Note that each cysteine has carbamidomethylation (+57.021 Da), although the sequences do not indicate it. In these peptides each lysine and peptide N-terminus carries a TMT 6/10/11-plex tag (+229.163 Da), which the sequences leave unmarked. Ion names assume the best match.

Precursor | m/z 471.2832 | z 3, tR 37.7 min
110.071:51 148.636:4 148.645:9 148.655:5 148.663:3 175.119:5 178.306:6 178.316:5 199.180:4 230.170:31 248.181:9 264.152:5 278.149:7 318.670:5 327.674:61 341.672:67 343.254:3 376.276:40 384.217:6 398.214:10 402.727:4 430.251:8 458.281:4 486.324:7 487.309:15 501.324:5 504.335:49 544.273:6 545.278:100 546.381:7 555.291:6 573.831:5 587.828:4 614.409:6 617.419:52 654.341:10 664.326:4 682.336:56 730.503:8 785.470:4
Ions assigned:
| m/z | ion |
|---|---|
| 376.276 | y1 |
| 504.335 | y2 |
| 617.419 | y3 |
| 730.503 | y4 |
| 430.251 | b2 |
| 545.278 | b3 |
| 682.336 | b4 |
| 341.672 | b4++ |
| 398.214 | b5++ |
| 486.324 | y2-H2O |
| 487.309 | y2-NH3 |
| 664.326 | b4-H2O |
| 654.341 | a4 |
| 110.071 | Imm-H |
| 230.170 | cleaved tag |
Best candidate: AEDHLLQK
Chance of being right: 0.99
Modified residues: only the fixed ones; Formula: C57[13C]8H108N14[15N]2O18; Calculated mass: 1410.8237 Da; Precursor error: +2.9 ppm; Share of listed intensity explained: 73%; Bonds covered: 6 of 7; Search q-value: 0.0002; Precursor neutral mass: 1410.828 Da

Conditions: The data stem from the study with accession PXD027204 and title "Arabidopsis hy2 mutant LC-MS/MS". The sample under study is from Arabidopsis thaliana. Enzymatic digestion was performed using trypsin. Tandem mass spectra were obtained on Orbitrap Fusion Lumos by means of HCD fragmentation.